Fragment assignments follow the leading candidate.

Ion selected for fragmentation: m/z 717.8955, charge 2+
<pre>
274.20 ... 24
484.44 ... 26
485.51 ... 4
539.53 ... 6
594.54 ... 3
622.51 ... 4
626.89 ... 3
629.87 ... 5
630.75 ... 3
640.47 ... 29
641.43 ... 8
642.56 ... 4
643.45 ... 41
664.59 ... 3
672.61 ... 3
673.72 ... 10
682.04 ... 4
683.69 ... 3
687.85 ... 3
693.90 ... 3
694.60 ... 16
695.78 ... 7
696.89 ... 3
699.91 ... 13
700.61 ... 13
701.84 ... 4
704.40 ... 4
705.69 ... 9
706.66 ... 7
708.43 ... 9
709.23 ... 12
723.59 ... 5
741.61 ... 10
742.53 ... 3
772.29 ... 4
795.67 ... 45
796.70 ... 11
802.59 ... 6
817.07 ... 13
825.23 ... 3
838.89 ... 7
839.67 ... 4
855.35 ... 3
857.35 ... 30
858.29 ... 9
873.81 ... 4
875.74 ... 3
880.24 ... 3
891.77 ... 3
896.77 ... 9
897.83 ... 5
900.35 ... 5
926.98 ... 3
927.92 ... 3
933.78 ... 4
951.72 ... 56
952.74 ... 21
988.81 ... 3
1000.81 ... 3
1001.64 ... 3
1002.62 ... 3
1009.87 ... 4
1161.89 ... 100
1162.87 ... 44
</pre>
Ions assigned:
y3: 274.20
y5: 484.44
y5 isotope: 485.51
b5: 539.53
b6-H2O: 622.51
b6: 640.47
b6 isotope: 641.43
y7: 694.60
y7 isotope: 695.78
precursor-H2O^2: 709.23
b7-H2O: 723.59
b7: 741.61
b7 isotope: 742.53
y8: 795.67
y8 isotope: 796.70
y9: 896.77
y9 isotope: 897.83
b9-H2O: 933.78
b9: 951.72
b9 isotope: 952.74
y10: 1009.87
b11: 1161.89
b11 isotope: 1162.87
Sequences that fit:
- APEQLTTPLPLPSA: 99%
Modified residues: none
Share of listed intensity explained: 63%
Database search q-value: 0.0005
Neutral mass: 1433.776 Da

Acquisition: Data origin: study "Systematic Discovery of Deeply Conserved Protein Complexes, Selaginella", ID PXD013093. Organism of origin: Selaginella moellendorffii. The sample: run type: fraction series; material: green tissue; extract: native protein extract, size exclusion chromatography; fraction: SEC fraction 23. Digested with trypsin. Instrument for these spectra: Orbitrap Fusion Lumos. Low-resolution MS/MS; allow 0.5 m/z on fragment masses.